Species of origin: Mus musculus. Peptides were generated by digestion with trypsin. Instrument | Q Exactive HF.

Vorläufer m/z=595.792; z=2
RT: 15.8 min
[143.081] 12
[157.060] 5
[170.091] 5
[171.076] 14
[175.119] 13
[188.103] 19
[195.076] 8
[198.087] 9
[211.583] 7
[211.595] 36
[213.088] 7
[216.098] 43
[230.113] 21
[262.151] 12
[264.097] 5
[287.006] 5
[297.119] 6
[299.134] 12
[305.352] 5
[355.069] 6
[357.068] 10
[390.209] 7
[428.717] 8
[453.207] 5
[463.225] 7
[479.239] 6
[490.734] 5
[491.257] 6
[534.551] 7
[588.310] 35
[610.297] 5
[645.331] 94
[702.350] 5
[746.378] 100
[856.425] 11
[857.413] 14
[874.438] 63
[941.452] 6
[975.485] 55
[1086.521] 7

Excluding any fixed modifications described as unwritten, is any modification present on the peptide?
No modification to report.

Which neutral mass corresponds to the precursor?
It comes to 1189.569 Da, via (m/z − 1.00728) × 2.

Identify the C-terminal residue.
R = arginine.

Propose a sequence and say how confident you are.
NTTQTGPTQSR
P(correct): 99%

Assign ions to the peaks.
746.378 [y7]; 645.331 [y6]; 874.438 [y8]; 975.485 [y9]; 216.098 [b2]; 588.310 [y5]; 230.113 [int. TQ]; 188.103 [a2]; 857.413 [y8-NH3]; 175.119 [y1]; 299.134 [b3-H2O]; 262.151 [y2]; 856.425 [y8-H2O]; 198.087 [b2-H2O]; 428.717 [y8-H2O++]; 390.209 [y3]; 479.239 [y9-H2O++]; 491.257 [y4]

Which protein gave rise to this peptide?
ATP-dependent DNA helicase Q4 (Recql4, Q75NR7), residues 116 to 126.

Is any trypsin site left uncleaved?
None.

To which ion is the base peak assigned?
m/z 746.378 is identified as y7, representing the last 7 residues (TGPTQSR), charge 1+.